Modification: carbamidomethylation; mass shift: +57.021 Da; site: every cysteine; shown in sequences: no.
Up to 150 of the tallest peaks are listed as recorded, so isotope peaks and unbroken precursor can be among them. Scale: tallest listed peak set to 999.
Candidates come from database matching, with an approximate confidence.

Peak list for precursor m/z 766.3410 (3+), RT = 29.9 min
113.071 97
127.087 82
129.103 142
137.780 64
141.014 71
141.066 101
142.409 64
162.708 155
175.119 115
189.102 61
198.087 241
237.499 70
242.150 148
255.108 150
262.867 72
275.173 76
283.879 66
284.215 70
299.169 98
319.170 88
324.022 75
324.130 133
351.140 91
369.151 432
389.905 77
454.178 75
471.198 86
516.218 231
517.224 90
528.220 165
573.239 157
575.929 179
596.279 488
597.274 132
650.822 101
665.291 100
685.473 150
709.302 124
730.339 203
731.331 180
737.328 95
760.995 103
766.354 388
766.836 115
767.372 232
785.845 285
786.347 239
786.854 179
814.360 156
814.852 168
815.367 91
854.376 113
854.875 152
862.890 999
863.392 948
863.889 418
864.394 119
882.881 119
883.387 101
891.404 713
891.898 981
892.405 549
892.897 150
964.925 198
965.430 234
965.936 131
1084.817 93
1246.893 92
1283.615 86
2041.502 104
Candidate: (+26.02)-GGGGNFGPGPGSNFRGGSDGYGSGR
Chance of being right: 0.90
PTMs: an acetaldehyde adduct on the N-terminus | Explained intensity: 68% | Backbone bonds with an ion: 13 of 24 | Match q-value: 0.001 | Taxon: Homo sapiens | Order not shown by the fragments: G1-G2, G11-S12, N13-D19, G20-G22, S23-G24
Ion assignments: [(862.89, "y18^2+"), (891.90, "y19^2+ iso1"), (863.39, "y18^2+ iso1"), (891.40, "y19^2+"), (892.41, "y19^2+ iso2"), (596.28, "y6"), (369.15, "b5"), (863.89, "y18^2+ iso2"), (785.85, "y16^2+"), (198.09, "b3"), (786.35, "y16^2+ iso1"), (965.43, "y20^2+ iso1"), (516.22, "b6"), (964.93, "y20^2+"), (786.85, "y16^2+ iso2"), (573.24, "b7"), (814.36, "y17^2+"), (854.88, "y18-NH3^2+ iso1"), (255.11, "b4"), (965.94, "y20^2+ iso2"), (709.30, "b9-H2O"), (864.39, "y18^2+ iso3"), (882.88, "y19-NH3^2+"), (175.12, "y1"), (854.38, "y18-NH3^2+"), (883.39, "y19-NH3^2+ iso1"), (141.07, "b2"), (665.29, "y13^2+"), (113.07, "a2"), (737.33, "y15^2+"), (351.14, "b5-H2O"), (517.22, "b6 iso1"), (319.17, "y3")]

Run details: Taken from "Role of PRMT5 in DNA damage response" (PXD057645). Origin (species): Homo sapiens. Experimental condition: treatment: untreated. Cleavage enzyme: trypsin. Setup: Orbitrap Exploris 240, HCD.